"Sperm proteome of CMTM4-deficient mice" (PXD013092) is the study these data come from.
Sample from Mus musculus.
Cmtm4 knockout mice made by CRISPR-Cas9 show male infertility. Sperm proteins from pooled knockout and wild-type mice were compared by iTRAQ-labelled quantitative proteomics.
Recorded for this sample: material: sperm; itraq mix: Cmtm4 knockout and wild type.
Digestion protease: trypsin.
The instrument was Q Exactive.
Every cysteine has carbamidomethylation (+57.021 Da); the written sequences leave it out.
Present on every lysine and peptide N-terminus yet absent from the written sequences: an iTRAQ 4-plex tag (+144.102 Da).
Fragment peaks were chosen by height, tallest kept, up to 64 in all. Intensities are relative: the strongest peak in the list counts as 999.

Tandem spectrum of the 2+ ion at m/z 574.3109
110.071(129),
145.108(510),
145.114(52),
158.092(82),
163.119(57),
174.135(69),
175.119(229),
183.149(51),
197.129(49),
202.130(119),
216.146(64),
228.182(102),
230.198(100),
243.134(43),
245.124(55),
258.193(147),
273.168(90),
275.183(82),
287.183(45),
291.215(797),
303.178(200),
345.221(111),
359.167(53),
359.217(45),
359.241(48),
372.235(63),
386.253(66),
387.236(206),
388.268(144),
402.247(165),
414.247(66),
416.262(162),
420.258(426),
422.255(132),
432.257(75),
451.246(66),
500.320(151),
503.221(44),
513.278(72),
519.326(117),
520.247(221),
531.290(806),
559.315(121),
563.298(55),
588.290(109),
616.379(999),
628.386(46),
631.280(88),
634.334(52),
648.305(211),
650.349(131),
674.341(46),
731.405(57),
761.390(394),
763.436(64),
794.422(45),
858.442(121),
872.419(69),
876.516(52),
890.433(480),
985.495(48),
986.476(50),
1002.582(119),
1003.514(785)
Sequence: LELQGSNSR
Reliability: 99%
Could also be: none in contention
Calculated mass: 1146.6115 Da | Error: -3.7 ppm | Intensity explained: 30% | Protein: Nucleolin (Ncl, P09405) | Residues: 556-564 | Protein's organism: Mus musculus | Measured neutral mass: 1146.607 Da
Annotation: intact tag 145.108; y1-NH3 158.092; y1 175.119; a1 230.198; y2-NH3 245.124; b1 258.193; y3-NH3 359.167; a2 359.241; b2 387.236; b3 500.320; y5-NH3 503.221; y5 520.247; y6-NH3 631.280; y6 648.305; y7 761.390; y8-H2O 872.419; y8 890.433